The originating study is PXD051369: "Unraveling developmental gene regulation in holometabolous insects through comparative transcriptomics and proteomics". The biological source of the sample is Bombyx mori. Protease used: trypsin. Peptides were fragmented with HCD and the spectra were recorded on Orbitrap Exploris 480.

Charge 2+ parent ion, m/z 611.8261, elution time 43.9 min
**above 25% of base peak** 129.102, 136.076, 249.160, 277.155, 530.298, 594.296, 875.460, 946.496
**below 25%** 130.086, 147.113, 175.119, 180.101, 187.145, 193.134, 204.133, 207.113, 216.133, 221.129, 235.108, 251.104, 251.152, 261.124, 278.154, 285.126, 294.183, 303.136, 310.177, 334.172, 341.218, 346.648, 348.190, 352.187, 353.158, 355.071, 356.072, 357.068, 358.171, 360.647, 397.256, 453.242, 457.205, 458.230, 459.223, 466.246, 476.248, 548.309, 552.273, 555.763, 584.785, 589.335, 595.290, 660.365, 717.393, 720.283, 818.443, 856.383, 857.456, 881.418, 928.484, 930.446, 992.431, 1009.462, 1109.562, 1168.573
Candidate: IYAGTGAIQGGSK (0.99)
Modified residues: none
Elemental formula: C53H87N15O18
Error: +1.9 ppm
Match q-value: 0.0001
Organism: Bombyx mori
Precursor neutral mass: 1221.638 Da
Order not fixed by the main ion series: G10-S12
Matched peaks:
136.08: imm. Y
249.16: a2+
946.50: y11+
277.16: b2+
129.10: y1-H2O+
875.46: b9+
717.39: y8+
147.11: y1+
348.19: b3+
476.25: y5+
818.44: y9+
589.34: y6+
1109.56: y12+
130.09: y1-NH3+
928.48: y11-H2O+
207.11: internal YA-CO
459.22: y5-NH3+
235.11: internal YA
660.37: y7+
857.46: b9-H2O+
458.23: y5-H2O+
216.13: y2-H2O+